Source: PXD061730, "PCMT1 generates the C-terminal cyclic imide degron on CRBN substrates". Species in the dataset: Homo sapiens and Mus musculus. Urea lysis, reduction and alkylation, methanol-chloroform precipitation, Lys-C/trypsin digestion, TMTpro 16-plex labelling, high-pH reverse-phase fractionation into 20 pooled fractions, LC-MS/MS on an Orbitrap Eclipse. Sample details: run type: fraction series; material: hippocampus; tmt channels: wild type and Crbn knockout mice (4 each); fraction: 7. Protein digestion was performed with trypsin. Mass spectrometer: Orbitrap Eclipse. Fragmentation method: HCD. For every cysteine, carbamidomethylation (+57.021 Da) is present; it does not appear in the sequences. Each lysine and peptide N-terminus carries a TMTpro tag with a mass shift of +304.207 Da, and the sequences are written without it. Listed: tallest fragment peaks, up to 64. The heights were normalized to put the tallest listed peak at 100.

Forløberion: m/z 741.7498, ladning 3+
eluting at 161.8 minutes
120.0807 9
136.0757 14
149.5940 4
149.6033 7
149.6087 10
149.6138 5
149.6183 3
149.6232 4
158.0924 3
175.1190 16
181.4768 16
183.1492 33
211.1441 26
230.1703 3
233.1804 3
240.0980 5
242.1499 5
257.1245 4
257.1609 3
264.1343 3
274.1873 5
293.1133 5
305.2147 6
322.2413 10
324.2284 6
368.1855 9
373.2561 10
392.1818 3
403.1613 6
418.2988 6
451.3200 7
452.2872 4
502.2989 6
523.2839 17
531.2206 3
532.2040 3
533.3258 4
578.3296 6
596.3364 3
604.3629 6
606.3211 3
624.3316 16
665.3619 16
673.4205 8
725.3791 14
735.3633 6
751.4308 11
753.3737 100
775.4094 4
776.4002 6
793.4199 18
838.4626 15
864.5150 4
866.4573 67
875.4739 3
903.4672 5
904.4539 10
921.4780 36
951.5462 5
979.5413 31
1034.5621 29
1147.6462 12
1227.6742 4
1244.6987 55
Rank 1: W[Dioxidation]TELLPLIQQYEVVR
P(correct): 90%
Other possibilities: n/a
Modifications: dioxidation on W1 | Calculated monoisotopic mass: 2222.2272 Da | Error: +0.2 ppm | Share of listed intensity explained: 80% | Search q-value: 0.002 | Source protein: Ribonuclease inhibitor (Rnh1, Q91VI7) | Location: 15-29 | Protein's organism: Mus musculus | Precursor neutral mass: 2222.228 Da | Order not shown by the fragments: none
Peak identities: 175.1190 = y1, 274.1873 = y2, 373.2561 = y3, 502.2989 = y4, 665.3619 = y5, 793.4199 = y6, 921.4780 = y7, 1034.5621 = y8, 1147.6462 = y9, 1244.6987 = y10, 523.2839 = b1, 624.3316 = b2, 753.3737 = b3, 866.4573 = b4, 979.5413 = b5, 158.0924 = y1-NH3, 257.1609 = y2-NH3, 775.4094 = y6-H2O, 776.4002 = y6-NH3, 903.4672 = y7-H2O, 904.4539 = y7-NH3, 1227.6742 = y10-NH3, 606.3211 = b2-H2O, 735.3633 = b3-H2O, 596.3364 = a2, 725.3791 = a3, 838.4626 = a4, 951.5462 = a5, 183.1492 = LP-CO internal, 211.1441 = LP internal, 242.1499 = IQ internal, 257.1245 = QQ internal, 293.1133 = YE internal, 324.2284 = LLP internal, 392.1818 = YEV internal, 452.2872 = PLIQ internal, 136.0757 = Imm-Y, 305.2147 = cleaved tag